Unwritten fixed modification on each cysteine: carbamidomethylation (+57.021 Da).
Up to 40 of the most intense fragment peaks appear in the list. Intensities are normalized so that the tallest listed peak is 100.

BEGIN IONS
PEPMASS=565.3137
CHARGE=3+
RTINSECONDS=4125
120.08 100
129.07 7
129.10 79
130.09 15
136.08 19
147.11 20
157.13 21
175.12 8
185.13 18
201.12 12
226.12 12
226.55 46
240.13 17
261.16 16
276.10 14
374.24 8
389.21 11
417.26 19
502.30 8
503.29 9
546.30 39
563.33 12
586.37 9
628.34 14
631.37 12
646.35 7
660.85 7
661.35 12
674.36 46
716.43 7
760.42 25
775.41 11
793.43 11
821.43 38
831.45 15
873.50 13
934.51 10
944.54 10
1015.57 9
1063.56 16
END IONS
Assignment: RFLEQFLEKELNK
Estimated confidence: confident, 99%
Modifications: none
Chemical formula: C78H124N20O22
Theoretical neutral mass: 1692.9199 Da
Precursor mass error: -0.4 ppm
Intensity explained: 62%
Cleavages seen: 10 of 12
From protein: Diguanylate cyclase (GGDEF) domain-containing protein (Ferpe_1355, H9UD39)
Assignments: 120.08 -> imm F; 129.10 -> y1-H2O; 674.36 -> b5; 546.30 -> b4; 821.43 -> b6; 760.42 -> y6; 147.11 -> y1; 417.26 -> b3; 1063.56 -> b8; 261.16 -> y2; 130.09 -> y1-NH3; 873.50 -> y7; 631.37 -> y5; 793.43 -> a6; 934.51 -> b7; 503.29 -> y4; 374.24 -> y3; 660.85 -> b10^2

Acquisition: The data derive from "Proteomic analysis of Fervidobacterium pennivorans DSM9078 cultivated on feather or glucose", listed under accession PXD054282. Sampled organism(s): Fervidobacterium pennivorans DSM 9078. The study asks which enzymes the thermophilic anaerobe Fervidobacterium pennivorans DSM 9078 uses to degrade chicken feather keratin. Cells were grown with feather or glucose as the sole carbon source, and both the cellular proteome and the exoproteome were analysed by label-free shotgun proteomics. Protein digestion was performed with trypsin. Measured on Orbitrap Exploris 480.